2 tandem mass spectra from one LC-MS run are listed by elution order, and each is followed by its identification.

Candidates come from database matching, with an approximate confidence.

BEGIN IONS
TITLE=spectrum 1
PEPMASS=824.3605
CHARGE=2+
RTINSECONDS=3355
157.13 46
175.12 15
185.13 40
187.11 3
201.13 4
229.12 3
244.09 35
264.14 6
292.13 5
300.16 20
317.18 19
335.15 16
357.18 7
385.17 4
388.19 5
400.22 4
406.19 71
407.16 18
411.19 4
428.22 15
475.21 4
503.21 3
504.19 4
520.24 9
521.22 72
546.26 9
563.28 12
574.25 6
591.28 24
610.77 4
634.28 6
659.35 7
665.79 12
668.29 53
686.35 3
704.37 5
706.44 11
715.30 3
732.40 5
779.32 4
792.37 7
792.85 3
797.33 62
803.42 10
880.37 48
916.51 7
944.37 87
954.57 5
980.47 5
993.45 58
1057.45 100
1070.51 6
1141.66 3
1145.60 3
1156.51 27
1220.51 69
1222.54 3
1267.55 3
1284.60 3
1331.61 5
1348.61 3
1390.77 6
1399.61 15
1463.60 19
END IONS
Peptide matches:
* ALDQYLM(ox)EFN(deam)AC(cam)R, 99%
Peak labels: [(175.12, "y1 +R"), (335.15, "y2 +C(cam)"), (406.19, "y3 +A"), (521.22, "y4 +N(deam)"), (668.29, "y5 +F"), (797.33, "y6 +E"), (944.37, "y7 +M(ox)"), (1057.45, "y8 +L"), (1220.51, "y9 +Y"), (1463.60, "y11 +DQ"), (185.13, "b2 +AL"), (300.16, "b3 +D"), (428.22, "b4 +Q"), (591.28, "b5 +Y"), (704.37, "b6 +L"), (503.21, "y4-H2O"), (504.19, "y4-NH3"), (779.32, "y6-H2O"), (880.37, "y7-CH4SO"), (993.45, "y8-CH4SO"), (1156.51, "y9-CH4SO"), (665.79, "y10-H2O++"), (1399.61, "y11-CH4SO"), (411.19, "b4-NH3"), (574.25, "b5-NH3"), (686.35, "b6-H2O"), (157.13, "a2"), (400.22, "a4"), (563.28, "a5"), (792.37, "parent-CH4SO++"), (201.13, "internal-LD-CO"), (229.12, "internal-LD"), (244.09, "internal-DQ"), (264.14, "internal-QY-CO"), (292.13, "internal-QY"), (357.18, "internal-LDQ"), (407.16, "internal-DQY"), (520.24, "internal-LDQY")]

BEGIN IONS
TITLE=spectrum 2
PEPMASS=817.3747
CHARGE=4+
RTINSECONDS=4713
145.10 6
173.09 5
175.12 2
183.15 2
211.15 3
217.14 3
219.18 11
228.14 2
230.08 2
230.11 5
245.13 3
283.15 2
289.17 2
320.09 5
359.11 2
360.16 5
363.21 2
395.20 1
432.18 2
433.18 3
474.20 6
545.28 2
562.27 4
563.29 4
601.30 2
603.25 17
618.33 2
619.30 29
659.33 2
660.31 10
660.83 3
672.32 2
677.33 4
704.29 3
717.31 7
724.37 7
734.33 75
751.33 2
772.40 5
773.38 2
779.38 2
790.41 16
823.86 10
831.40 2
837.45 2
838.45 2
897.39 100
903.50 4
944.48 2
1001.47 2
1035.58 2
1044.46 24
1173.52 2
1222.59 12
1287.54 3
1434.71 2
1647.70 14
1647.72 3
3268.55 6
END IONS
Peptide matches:
* TAGYGINILGM(ox)DPLSTPFDNEFYN(deam)GLC(cam)NR, 95%
Peak labels: [(175.12, "y1 +R"), (289.17, "y2 +N"), (562.27, "y4 +LC(cam)"), (619.30, "y5 +G"), (734.33, "y6 +N(deam)"), (897.39, "y7 +Y"), (1044.46, "y8 +F"), (1287.54, "y10 +NE"), (823.86, "y13++ +PFD"), (173.09, "b2 +TA"), (230.11, "b3 +G"), (563.29, "b6 +YGI"), (677.33, "b7 +N"), (790.41, "b8 +I"), (903.50, "b9 +L"), (1222.59, "b12 +GM(ox)D"), (717.31, "y6-NH3"), (545.28, "b6-H2O"), (659.33, "b7-H2O"), (772.40, "b8-H2O"), (773.38, "b8-NH3"), (145.10, "a2"), (183.15, "internal-PL-CO"), (211.15, "internal-PL"), (217.14, "internal-PF-CO"), (228.14, "internal-IN"), (230.08, "internal-DN"), (245.13, "internal-PF"), (320.09, "internal-GM(ox)D"), (360.16, "internal-PFD"), (433.18, "internal-LGM(ox)D"), (474.20, "internal-PFDN"), (603.25, "internal-PFDNE")]

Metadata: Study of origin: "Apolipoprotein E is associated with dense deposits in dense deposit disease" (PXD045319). Origin (species): Homo sapiens. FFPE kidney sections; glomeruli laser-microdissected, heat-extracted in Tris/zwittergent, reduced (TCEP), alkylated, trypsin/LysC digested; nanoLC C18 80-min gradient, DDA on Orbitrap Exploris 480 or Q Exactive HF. Peptides were generated by digestion with trypsin.